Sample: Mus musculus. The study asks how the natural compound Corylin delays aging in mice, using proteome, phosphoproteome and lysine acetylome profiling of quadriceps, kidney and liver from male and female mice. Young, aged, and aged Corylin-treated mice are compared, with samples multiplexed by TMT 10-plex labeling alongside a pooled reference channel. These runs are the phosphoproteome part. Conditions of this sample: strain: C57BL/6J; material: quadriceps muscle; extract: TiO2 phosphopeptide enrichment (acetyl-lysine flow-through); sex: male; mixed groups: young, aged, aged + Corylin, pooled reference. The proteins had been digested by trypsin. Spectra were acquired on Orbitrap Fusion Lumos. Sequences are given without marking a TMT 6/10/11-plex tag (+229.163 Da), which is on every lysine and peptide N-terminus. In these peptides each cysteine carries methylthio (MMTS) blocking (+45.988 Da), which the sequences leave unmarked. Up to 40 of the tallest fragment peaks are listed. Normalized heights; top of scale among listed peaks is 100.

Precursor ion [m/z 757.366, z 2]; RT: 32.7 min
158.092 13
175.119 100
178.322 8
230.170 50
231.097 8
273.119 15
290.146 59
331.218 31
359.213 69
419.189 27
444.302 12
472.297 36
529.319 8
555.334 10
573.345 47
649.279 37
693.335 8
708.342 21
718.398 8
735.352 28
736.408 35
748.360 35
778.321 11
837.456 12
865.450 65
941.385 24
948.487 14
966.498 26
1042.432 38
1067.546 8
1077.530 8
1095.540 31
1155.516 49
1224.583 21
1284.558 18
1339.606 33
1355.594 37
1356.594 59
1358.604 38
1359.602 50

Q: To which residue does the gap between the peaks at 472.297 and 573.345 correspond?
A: That is a gap of 101.048, so it matches threonine (T) (residue mass 101.048).

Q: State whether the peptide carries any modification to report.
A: Yes. The peptide carries the following: deamidation on Q5.

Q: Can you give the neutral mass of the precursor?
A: The calculation (m/z − 1.00728) × 2 returns 1512.717 Da.

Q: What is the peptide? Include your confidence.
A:
#1 ELTYQ(deam)TEEDR (99%)

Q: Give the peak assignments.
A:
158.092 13 y1-NH3
175.119 100 y1
178.322 8 ?
230.170 50 intact tag
231.097 8 int. Q(deam)T
273.119 15 y2-NH3
290.146 59 y2
331.218 31 a1
359.213 69 b1
419.189 27 y3
444.302 12 a2
472.297 36 b2
529.319 8 ?
555.334 10 b3-H2O
573.345 47 b3
649.279 37 y5
693.335 8 ?
708.342 21 ?
718.398 8 b4-H2O
735.352 28 ?
736.408 35 b4
748.360 35 p-H2O²⁺
778.321 11 y6
837.456 12 a5
865.450 65 b5
941.385 24 y7
948.487 14 b6-H2O
966.498 26 b6
1042.432 38 y8
1067.546 8 a7
1077.530 8 b7-H2O
1095.540 31 b7
1155.516 49 y9
1224.583 21 b8
1284.558 18 ?
1339.606 33 b9
1355.594 37 ?
1356.594 59 ?
1358.604 38 ?
1359.602 50 ?